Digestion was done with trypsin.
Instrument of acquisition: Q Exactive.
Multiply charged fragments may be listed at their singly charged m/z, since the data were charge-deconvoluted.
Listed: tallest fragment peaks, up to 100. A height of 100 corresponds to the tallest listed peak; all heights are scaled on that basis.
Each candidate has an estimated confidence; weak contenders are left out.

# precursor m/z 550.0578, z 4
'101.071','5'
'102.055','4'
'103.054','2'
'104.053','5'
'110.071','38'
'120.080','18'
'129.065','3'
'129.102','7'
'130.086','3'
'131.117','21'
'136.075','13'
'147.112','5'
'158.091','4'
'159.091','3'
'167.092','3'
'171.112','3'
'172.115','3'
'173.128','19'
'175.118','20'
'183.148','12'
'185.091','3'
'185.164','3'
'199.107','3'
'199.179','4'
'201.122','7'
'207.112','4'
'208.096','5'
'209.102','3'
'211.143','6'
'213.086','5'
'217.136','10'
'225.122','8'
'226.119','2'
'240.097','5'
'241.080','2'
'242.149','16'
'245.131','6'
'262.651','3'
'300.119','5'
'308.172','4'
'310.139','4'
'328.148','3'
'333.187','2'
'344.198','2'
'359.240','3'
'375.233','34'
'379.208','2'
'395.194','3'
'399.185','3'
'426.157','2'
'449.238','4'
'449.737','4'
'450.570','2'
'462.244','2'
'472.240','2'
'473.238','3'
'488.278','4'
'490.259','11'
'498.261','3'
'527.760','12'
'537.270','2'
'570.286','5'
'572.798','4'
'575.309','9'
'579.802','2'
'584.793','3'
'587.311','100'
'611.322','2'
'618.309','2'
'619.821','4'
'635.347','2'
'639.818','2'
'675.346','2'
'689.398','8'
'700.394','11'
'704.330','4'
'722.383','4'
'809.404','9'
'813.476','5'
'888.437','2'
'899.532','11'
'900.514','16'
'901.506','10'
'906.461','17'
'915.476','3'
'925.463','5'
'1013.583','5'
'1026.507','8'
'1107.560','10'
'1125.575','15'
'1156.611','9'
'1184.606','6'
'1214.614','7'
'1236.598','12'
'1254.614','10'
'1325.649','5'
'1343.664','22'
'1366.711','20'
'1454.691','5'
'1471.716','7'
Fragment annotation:
175.118	y(1) +R
375.233	y(3) +SI
490.259	y(4) +D
587.311	y(5) +P
700.394	y(6) +I
813.476	y(7) +L
900.514	y(8) +S
1013.583	y(9) +L
242.149	b(2) +LQ
1184.606	b(11)
462.244	b(13)+++ +LS
158.091	y(1)-NH3
473.238	y(4)-NH3
570.286	y(5)-NH3
225.122	b(2)-NH3
395.194	b(7)-NH3++
1366.711	b(13)-H2O
1156.611	a(11)
300.119	internal-PDS
308.172	internal-GLH
379.208	internal-GLHA
101.071	imm Q
102.055	imm E
110.071	imm H
Candidate: LQEQGLHALGHLSLIPDSIR, high, 90%
Mods: none
Molecular formula: C97H161N29O29
Calculated mass: 2196.2015 Da
Bonds covered: 9 of 19
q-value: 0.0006
Order not fixed by the main ion series: L1-Q2, E3-H11, S18-I19